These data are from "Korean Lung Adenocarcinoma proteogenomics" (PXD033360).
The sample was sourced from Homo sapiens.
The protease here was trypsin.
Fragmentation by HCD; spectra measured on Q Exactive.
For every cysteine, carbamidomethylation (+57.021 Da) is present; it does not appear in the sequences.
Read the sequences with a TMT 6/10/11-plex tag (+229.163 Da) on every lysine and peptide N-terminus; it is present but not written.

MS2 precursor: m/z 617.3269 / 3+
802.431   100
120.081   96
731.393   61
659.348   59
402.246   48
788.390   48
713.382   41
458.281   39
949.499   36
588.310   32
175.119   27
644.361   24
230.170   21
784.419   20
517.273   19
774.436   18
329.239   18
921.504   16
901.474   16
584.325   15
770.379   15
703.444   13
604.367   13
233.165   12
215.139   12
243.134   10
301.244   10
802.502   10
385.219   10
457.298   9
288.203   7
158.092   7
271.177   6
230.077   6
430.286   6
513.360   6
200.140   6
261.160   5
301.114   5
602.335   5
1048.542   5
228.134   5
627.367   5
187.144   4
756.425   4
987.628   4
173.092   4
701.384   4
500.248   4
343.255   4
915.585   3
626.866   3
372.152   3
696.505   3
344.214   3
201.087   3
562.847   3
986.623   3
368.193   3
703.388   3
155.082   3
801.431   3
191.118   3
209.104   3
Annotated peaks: y1 = 175.119, y2 = 288.203, y3 = 402.246, y4 = 517.273, y5 = 588.310, y6 = 659.348, y7 = 788.390, y8 = 901.474, y9 = 1048.542, b1 = 329.239, b2 = 458.281, b3 = 644.361, b4 = 731.393, b5 = 802.431, b6 = 949.499, y1-NH3 = 158.092, y2-NH3 = 271.177, y3-NH3 = 385.219, y4-NH3 = 500.248, y7-H2O = 770.379, b4-H2O = 713.382, b5-H2O = 784.419, a1 = 301.244, a2 = 430.286, a5 = 774.436, a6 = 921.504, internal EA-CO = 173.092, internal NL-CO = 200.140, internal EA = 201.087, internal LE-CO = 215.139, internal NL = 228.134, internal DN = 230.077, internal FL-CO = 233.165, internal LE = 243.134, internal FL = 261.160, internal ADN = 301.114, internal AADN = 372.152, immonium F = 120.081, tag ion = 230.170
Matches:
- VEWSAFLEAADNLR (confident)
Molecular formula: C81[13C]4H129N20[15N]O25
Share of listed intensity explained: 87%
Bonds covered: 13 of 13
Protein: Multifunctional methyltransferase subunit TRM112-like protein (TRMT112, Q9UI30)
Protein positions: 49-62
Residues the ladder does not order: none